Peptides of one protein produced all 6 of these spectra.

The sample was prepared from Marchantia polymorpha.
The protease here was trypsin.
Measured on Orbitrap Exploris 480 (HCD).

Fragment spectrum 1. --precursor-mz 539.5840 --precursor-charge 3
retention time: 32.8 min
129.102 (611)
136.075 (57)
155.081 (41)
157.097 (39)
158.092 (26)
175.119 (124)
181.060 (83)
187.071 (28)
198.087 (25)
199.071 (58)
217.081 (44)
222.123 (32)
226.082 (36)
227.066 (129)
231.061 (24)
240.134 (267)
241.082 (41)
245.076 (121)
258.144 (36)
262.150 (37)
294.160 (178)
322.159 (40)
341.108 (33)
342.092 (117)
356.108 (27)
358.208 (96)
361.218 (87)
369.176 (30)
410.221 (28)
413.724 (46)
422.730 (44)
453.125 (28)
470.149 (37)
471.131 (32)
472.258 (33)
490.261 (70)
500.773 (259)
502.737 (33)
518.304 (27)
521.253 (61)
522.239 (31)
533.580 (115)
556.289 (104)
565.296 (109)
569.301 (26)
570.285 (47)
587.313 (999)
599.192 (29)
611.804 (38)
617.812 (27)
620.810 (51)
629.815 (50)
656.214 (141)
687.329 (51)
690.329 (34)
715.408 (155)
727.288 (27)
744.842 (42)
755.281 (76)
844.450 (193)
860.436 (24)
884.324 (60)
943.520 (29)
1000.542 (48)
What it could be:
1. QDDEEGVEKPEVSR	near certain, 99%
Explained peaks: 129.102 (internal GV-CO), 157.097 (internal GV), 158.092 (y1-NH3), 175.119 (y1), 187.071 (internal EG), 217.081 (internal DE-CO), 226.082 (b2-H2O), 227.066 (b2-NH3), 231.061 (internal DD), 240.134 (internal EK-H2O), 245.076 (internal DE), 258.144 (internal EK), 262.150 (y2), 294.160 (y5^2), 341.108 (b3-H2O), 342.092 (b3-NH3), 358.208 (y6^2), 361.218 (y3), 413.724 (y7-H2O^2), 422.730 (y7^2), 470.149 (b4-H2O), 471.131 (b4-NH3), 472.258 (y8^2), 490.261 (y4), 500.773 (y9^2), 533.580 (parent-H2O^3), 556.289 (y10-H2O^2), 565.296 (y10^2), 569.301 (y5-H2O), 570.285 (y5-NH3), 587.313 (y5), 599.192 (b5-H2O), 620.810 (y11-H2O^2), 629.815 (y11^2), 656.214 (b6-H2O), 687.329 (y12^2), 715.408 (y6), 744.842 (y13^2), 755.281 (b7-H2O), 844.450 (y7), 884.324 (b8-H2O), 943.520 (y8), 1000.542 (y9)

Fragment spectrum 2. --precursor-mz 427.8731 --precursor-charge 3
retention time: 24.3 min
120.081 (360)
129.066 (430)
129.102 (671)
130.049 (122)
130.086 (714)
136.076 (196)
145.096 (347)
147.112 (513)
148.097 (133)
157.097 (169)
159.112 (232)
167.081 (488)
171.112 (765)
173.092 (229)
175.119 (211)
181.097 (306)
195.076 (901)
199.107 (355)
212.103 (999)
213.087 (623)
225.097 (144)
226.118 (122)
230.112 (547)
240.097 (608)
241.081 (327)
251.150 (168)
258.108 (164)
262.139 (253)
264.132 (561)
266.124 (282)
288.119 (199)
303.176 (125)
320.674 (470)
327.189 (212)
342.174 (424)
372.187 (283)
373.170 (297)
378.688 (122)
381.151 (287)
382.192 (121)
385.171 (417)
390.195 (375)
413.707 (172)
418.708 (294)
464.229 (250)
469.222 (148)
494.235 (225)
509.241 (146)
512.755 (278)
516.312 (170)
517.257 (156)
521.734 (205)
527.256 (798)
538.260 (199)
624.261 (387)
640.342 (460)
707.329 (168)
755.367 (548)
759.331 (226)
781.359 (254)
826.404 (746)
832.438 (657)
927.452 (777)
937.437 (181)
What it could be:
1. QEPTADLHQDK	near certain, 99%
Explained peaks: 129.102 (y1-H2O), 130.086 (y1-NH3), 145.096 (internal TA-CO), 147.112 (y1), 171.112 (internal PT-CO), 173.092 (internal TA), 181.097 (internal PT-H2O), 199.107 (internal PT), 230.112 (a2), 240.097 (b2-H2O), 241.081 (b2-NH3), 251.150 (internal LH), 258.108 (b2), 262.139 (y2), 264.132 (y4^2), 266.124 (internal HQ), 288.119 (internal TAD), 320.674 (y5^2), 342.174 (y9^3), 372.187 (y3-H2O), 373.170 (y3-NH3), 381.151 (internal HQD), 385.171 (internal PTAD), 390.195 (y3), 413.707 (y7^2), 464.229 (y8^2), 494.235 (internal DLHQ), 512.755 (y9^2), 624.261 (b6-H2O), 640.342 (y5), 826.404 (y7), 927.452 (y8)

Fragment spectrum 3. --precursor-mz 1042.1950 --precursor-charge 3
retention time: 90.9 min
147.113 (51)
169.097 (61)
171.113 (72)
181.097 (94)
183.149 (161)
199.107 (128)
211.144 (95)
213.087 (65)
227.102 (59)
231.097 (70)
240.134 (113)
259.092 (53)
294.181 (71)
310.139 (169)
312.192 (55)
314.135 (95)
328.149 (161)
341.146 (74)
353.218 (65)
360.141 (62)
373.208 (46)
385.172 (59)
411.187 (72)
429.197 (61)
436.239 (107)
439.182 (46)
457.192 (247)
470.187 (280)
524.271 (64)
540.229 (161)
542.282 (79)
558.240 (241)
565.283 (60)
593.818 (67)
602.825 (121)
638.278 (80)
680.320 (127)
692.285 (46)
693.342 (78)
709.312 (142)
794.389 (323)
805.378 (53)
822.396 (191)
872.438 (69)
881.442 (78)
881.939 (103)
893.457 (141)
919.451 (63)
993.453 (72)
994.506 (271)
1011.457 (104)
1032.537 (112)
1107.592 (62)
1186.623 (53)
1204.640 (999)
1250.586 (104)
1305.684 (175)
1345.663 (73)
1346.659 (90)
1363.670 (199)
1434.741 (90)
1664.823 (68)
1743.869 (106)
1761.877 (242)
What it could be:
1. ETTPLPENEPAAIPTEETPLTVTQETSTK	very likely, 90%
Explained peaks: 147.113 (y1), 169.097 (internal PA), 171.113 (internal TP-CO), 181.097 (internal TP-H2O), 183.149 (internal PL-CO), 199.107 (internal TP), 211.144 (internal PL), 213.087 (b2-H2O), 227.102 (internal PE), 231.097 (b2), 240.134 (internal PAA), 259.092 (internal EE), 294.181 (internal TPL-H2O), 310.139 (internal PTE-H2O), 312.192 (internal TPL), 314.135 (b3-H2O), 328.149 (internal PTE), 341.146 (internal PEN), 353.218 (internal PAAI), 360.141 (internal TEE), 411.187 (b4-H2O), 429.197 (b4), 436.239 (y4), 457.192 (internal PTEE), 470.187 (internal PENE), 524.271 (b5-H2O), 542.282 (b5), 558.240 (internal PTEET), 565.283 (y5), 593.818 (y11-H2O^2), 602.825 (y11^2), 638.278 (internal PENEPA), 693.342 (y6), 794.389 (y7), 872.438 (y16-H2O^2), 881.442 (y16^2), 881.939 (y16^2 iso1), 893.457 (y8), 993.453 (b9-H2O), 994.506 (y9), 1011.457 (b9), 1107.592 (y10), 1186.623 (y11-H2O), 1204.640 (y11), 1250.586 (b12), 1305.684 (y12), 1345.663 (b13-H2O), 1346.659 (b13-NH3), 1363.670 (b13), 1434.741 (y13), 1664.823 (y15), 1743.869 (y16-H2O), 1761.877 (y16)

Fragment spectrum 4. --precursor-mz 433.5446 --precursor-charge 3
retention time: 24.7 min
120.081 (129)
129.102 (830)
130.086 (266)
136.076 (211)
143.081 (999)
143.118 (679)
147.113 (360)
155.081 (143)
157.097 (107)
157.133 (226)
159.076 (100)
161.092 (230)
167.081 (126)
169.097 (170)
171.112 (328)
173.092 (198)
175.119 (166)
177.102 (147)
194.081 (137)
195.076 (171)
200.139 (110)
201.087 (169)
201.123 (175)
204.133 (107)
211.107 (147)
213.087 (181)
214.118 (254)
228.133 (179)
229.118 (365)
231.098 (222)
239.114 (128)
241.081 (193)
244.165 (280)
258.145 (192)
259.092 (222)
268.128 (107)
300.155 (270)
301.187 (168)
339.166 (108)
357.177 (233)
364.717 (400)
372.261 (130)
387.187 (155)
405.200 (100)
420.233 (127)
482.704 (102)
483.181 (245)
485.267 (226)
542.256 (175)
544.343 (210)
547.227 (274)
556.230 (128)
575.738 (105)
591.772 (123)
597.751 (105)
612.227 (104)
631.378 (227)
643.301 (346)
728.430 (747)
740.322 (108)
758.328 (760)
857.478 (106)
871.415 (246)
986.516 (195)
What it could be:
1. VQEAIDTHEEK	near certain, 99%
Explained peaks: 129.102 (y1-H2O), 130.086 (y1-NH3), 147.113 (y1), 200.139 (a2), 211.107 (b2-NH3), 228.133 (b2), 258.145 (y2-H2O), 300.155 (internal AID), 339.166 (b3-H2O), 357.177 (b3), 387.187 (y3-H2O), 405.200 (y3), 483.181 (internal DTHE), 542.256 (y4), 591.772 (y10-NH3^2), 643.301 (y5), 740.322 (y6-H2O), 758.328 (y6), 871.415 (y7)

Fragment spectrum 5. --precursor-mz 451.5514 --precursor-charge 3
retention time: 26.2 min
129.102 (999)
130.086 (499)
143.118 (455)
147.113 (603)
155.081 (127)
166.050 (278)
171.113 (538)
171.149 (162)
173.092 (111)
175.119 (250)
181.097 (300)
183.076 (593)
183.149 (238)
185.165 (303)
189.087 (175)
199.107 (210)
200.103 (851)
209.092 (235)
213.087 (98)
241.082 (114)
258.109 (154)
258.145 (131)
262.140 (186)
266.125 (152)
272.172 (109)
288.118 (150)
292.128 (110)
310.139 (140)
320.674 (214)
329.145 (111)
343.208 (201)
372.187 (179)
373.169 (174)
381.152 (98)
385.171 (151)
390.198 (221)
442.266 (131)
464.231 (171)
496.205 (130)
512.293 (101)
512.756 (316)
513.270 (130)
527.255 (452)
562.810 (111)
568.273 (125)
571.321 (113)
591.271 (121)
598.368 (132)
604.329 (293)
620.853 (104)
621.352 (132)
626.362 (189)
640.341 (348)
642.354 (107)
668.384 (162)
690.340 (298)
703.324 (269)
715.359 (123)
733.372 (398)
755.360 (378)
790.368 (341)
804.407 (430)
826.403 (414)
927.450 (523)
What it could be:
1. AQEPTADLHQDK	near certain, 99%
Explained peaks: 129.102 (y1-H2O), 130.086 (y1-NH3), 147.113 (y1), 183.076 (b2-NH3), 200.103 (b2), 262.140 (y2), 288.118 (internal TAD), 320.674 (y5^2), 329.145 (b3), 372.187 (y3-H2O), 373.169 (y3-NH3), 381.152 (internal HQD), 385.171 (internal PTAD), 390.198 (y3), 464.231 (y8^2), 512.756 (y9^2), 568.273 (y10-H2O^2), 640.341 (y5), 927.450 (y8)

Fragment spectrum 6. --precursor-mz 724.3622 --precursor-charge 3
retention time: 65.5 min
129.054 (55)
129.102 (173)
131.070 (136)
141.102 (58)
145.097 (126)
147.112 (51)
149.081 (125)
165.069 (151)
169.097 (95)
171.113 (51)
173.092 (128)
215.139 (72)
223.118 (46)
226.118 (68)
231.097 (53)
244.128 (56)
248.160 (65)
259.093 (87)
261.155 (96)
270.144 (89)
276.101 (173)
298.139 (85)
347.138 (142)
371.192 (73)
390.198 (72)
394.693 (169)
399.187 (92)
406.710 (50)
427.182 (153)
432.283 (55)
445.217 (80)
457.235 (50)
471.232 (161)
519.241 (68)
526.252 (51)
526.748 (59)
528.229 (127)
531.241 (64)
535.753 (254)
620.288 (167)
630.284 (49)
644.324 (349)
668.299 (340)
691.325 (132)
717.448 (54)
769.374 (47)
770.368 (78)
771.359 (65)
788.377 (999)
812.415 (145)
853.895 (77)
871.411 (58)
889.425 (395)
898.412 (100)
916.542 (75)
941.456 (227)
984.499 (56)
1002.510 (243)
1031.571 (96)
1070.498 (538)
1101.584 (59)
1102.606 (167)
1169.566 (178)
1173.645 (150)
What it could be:
1. TADKDLPAEEVLTPATEENK	near certain, 99%
Explained peaks: 129.102 (y1-H2O), 141.102 (internal PA-CO), 145.097 (a2), 147.112 (y1), 169.097 (internal PA), 173.092 (b2), 215.139 (internal LT), 231.097 (internal TE), 244.128 (y2-NH3), 259.093 (internal EE), 261.155 (y2), 270.144 (internal TPA), 298.139 (internal PAE), 371.192 (b7^2), 390.198 (y3), 394.693 (y7^2), 399.187 (b4-NH3), 406.710 (b8^2), 427.182 (internal PAEE), 445.217 (y8^2), 471.232 (b9^2), 519.241 (y4), 526.252 (internal PAEEV), 526.748 (b10-H2O^2), 528.229 (internal PATEE), 531.241 (b5), 535.753 (b10^2), 620.288 (y5), 644.324 (b6), 691.325 (y6), 770.368 (y7-H2O), 788.377 (y7), 812.415 (b8), 871.411 (y8-H2O), 889.425 (y8), 941.456 (b9), 984.499 (y9-H2O), 1002.510 (y9), 1070.498 (b10), 1101.584 (y10), 1169.566 (b11)

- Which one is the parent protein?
  Uncharacterized protein (AXG93_2381s1380, A0A176VQ56).